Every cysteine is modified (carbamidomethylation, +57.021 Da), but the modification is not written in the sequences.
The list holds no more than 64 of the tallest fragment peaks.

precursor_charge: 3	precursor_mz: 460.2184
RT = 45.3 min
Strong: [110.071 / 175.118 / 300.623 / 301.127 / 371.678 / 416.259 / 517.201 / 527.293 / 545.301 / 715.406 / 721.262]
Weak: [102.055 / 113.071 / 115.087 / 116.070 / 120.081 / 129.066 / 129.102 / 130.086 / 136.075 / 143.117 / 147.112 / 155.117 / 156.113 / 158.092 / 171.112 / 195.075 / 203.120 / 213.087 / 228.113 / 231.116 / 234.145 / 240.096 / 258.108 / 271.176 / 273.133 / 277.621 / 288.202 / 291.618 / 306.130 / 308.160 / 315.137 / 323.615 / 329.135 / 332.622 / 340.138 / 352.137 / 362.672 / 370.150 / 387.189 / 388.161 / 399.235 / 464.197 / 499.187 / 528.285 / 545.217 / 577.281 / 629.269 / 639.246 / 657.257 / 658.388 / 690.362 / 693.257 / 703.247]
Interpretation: HYSEM(+15.99)GLEQLR
Chance of being right: 99%
Formula: C58H91N17O20S; Theoretical neutral mass: 1377.6347 Da; Bonds covered: 9 of 10; Measured neutral mass: 1377.633 Da; Residues the ladder does not order: H1-Y2
Peak annotations: y(1)+ 175.118, y(2)+ 288.202, y(3)+ 416.259, y(4)+ 545.301, y(5)+ 658.388, y(6)+ 715.406, b(2)+ 301.127, b(3)+ 388.161, b(4)+ 517.201, b(5)++ 332.622, b(6)+ 721.262, y(1)-NH3+ 158.092, y(2)-NH3+ 271.176, y(3)-NH3+ 399.235, y(4)-H2O+ 527.293, b(3)-H2O+ 370.150, b(4)-H2O+ 499.187, b(5)-H2O++ 323.615, b(6)-CH4SO+ 657.257, b(6)-H2O+ 703.247, a(2)+ 273.133, GL-CO internal 143.117, GL internal 171.112, EQ-H2O internal 240.096, EQ internal 258.108, Imm-E 102.055, Imm-H 110.071, Imm-Y 136.075

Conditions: Cleavage enzyme: trypsin. Instrument used: Q Exactive. Fragmentation used: HCD.